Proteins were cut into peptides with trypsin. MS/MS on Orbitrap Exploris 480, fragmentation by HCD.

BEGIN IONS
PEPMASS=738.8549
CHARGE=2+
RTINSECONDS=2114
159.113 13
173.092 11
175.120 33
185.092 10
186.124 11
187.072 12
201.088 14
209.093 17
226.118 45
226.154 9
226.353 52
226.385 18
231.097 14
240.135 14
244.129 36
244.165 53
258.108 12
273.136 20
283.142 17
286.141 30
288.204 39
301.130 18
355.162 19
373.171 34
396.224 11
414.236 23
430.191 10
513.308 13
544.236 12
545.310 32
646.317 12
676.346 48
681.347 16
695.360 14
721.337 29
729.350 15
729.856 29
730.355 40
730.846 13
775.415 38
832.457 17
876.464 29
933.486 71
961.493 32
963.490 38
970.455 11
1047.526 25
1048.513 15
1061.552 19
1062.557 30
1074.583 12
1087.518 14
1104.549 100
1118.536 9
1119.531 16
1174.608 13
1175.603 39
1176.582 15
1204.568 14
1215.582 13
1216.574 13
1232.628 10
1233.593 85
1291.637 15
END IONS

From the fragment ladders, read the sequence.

Converting the precursor at m/z 738.8549 (2+) to neutral mass gives 1475.695 Da.

y series, read from the C-terminus, starting from water plus a proton (19.018):
y1 175.120: +156.102 = R
y2 288.204: +113.084 = L/I
y ion 545.310: +257.106 = a gap (could be A + W, or E + Q, in either order)
y ion 676.346: +131.036 = M
y ion 775.415: +99.069 = V
y ion 876.464: +101.049 = T
y ion 933.486: +57.022 = G
y ion 1047.526: +114.040 = N
y ion 1104.549: +57.023 = G
y ion 1233.593: +129.044 = E
Step from the final y ion to the whole peptide (MH+): 243.11 = a gap (could be D + K, or G + W, in either order)

b series (read from the N-terminus; start 1.007, a proton):
b2 244.129: +243.122 = a gap (could be D + K, or R + S, in either order)
b3 373.171: +129.042 = E
b4 430.191: +57.020 = G
b5 544.236: +114.045 = N

From these steps alone: [243.122 Da]EGNGTVM[257.106 Da]LR. Any L could be I.

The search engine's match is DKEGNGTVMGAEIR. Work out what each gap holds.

DK accounts for the 243.122 gap (calc. 243.122).
GAE accounts for the 257.106 gap (calc. 257.101).
The peptide's calculated mass is 1475.704 Da.

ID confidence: 0.90
Assigned peaks: 173.09 internal AE-CO, 175.12 y_1, 187.07 internal EG, 201.09 internal AE, 226.12 b_2-H2O, 244.13 b_2, 258.11 internal GAE, 288.20 y_2, 355.16 b_3-H2O, 373.17 b_3, 430.19 b_4, 544.24 b_5, 545.31 y_5, 676.35 y_6, 681.35 y_13 2+, 729.86 parent-H2O 2+, 730.36 parent-NH3 2+, 775.42 y_7, 876.46 y_8, 933.49 y_9, 1047.53 y_10, 1087.52 y_11-NH3, 1104.55 y_11, 1215.58 y_12-H2O, 1216.57 y_12-NH3, 1233.59 y_12